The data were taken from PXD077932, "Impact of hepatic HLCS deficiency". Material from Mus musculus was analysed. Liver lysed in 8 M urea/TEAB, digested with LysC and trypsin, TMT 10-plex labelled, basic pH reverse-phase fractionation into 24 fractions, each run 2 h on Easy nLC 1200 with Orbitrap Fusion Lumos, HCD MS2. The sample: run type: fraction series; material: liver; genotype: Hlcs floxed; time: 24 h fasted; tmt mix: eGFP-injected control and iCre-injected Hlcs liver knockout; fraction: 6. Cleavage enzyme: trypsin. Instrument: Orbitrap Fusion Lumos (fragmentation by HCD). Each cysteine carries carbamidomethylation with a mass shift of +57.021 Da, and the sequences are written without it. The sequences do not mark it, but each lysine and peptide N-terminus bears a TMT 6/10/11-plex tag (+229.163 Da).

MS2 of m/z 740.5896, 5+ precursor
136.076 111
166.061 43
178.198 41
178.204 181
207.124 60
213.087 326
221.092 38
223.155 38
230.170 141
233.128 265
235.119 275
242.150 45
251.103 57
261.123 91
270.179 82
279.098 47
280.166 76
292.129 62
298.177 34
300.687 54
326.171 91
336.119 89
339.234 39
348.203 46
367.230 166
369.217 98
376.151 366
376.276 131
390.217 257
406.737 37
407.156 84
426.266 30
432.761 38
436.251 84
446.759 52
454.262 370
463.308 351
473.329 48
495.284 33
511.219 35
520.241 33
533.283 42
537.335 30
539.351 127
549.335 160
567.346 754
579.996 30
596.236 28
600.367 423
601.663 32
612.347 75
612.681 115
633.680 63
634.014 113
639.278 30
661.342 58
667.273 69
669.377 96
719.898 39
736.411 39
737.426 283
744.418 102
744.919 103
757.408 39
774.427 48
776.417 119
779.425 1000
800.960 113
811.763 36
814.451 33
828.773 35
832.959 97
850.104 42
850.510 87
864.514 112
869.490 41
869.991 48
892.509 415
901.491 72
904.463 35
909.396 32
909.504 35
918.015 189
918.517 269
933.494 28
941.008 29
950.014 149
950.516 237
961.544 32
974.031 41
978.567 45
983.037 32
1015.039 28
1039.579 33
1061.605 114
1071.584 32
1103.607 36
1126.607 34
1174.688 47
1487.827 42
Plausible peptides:
#1 HSLPDLPYDYGALEPHINAQIM(+15.99)QLHHSK - 99%
Modifications: oxidation on M22
Mass error: +1.0 ppm
Share of listed intensity explained: 86%
Backbone bonds with an ion: 16 of 27
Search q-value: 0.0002
Marked peaks: 376.276 [y1], 463.308 [y2], 600.367 [y3], 300.687 [y3++], 737.426 [y4], 369.217 [y4++], 850.510 [y5], 978.567 [y6], 776.417 [y11++], 832.959 [y12++], 901.491 [y13++], 950.014 [y14++], 633.680 [y14+++], 367.230 [b1], 454.262 [b2], 567.346 [b3], 779.425 [b5], 390.217 [b5++], 892.509 [b6], 446.759 [b6++], 495.284 [b7++], 223.155 [y2-H2O++], 961.544 [y6-NH3], 1061.605 [y7-CH4SO], 1174.688 [y8-CH4SO], 1487.827 [y11-CH4SO], 744.418 [y11-CH4SO++], 800.960 [y12-CH4SO++], 869.490 [y13-CH4SO++], 918.015 [y14-CH4SO++], 941.008 [y14-H2O++], 436.251 [b2-H2O], 549.335 [b3-H2O], 339.234 [a1], 426.266 [a2], 539.351 [a3], 864.514 [a6], 207.124 [PH-CO internal], 213.087 [PD internal], 221.092 [YG internal], 233.128 [PY-CO internal], 235.119 [PH internal], 242.150 [QI internal], 251.103 [YD-CO internal], 261.123 [PY internal], 279.098 [YD internal], 280.166 [SLP-H2O internal], 292.129 [YGA internal], 298.177 [SLP internal], 326.171 [LPD internal], 336.119 [DYG internal], 348.203 [PHI internal], 376.151 [PYD internal], 407.156 [DYGA internal], 533.283 [PHINA internal], 596.236 [PYDYG internal], 661.342 [PHINAQ internal], 667.273 [PYDYGA internal], 136.076 [Y immonium], 230.170 [whole tag], 634.014 [y14+++ isotope], 744.919 [y11-CH4SO++ isotope], 869.991 [y13-CH4SO++ isotope], 918.517 [y14-CH4SO++ isotope], 950.516 [y14++ isotope]